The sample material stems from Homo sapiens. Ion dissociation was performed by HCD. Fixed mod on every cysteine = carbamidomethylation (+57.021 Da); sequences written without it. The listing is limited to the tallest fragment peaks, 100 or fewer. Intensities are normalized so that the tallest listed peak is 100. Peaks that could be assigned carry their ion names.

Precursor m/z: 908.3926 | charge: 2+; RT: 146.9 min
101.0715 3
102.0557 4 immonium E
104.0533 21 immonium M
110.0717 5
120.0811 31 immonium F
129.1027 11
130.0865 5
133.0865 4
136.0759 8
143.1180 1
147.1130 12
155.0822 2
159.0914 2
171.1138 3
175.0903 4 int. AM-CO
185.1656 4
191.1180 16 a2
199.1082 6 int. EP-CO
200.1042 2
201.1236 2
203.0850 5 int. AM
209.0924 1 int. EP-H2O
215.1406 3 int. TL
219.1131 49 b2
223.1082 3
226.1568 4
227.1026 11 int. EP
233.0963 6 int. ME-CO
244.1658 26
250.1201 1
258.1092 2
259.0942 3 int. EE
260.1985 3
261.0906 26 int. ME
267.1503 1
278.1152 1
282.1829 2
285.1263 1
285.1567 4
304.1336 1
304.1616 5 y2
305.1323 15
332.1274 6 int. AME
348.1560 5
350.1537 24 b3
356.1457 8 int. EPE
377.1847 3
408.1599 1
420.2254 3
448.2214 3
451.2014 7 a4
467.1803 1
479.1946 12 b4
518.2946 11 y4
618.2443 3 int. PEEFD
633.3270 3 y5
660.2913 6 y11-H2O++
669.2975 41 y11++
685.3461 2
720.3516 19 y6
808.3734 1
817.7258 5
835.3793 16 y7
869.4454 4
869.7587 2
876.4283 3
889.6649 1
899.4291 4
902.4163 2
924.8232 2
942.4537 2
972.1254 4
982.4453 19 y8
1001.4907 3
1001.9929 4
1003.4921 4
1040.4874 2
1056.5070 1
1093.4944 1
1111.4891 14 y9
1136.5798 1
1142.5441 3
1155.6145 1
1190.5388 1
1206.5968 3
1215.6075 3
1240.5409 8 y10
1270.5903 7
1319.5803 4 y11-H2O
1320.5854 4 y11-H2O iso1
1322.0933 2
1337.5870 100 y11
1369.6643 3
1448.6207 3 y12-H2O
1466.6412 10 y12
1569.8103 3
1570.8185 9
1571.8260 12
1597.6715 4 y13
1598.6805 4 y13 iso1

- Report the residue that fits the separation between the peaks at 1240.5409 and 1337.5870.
  Here the gap is 97.0461, a match for proline (P) with its residue mass of 97.0528.

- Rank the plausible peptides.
  1. FAMEPEEFDSDTLRE (confidence 99%)

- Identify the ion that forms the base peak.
  The peak at m/z 1337.5870 is the ion y11, which here means the last 11 residues (PEEFDSDTLRE), charge 1+.

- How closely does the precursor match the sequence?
  The m/z should be 908.3907 in theory, so the error is +2.1 ppm.

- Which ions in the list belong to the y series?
  y2, y4, y5, y6, y7, y8, y9, y10, y11, y12 and y13.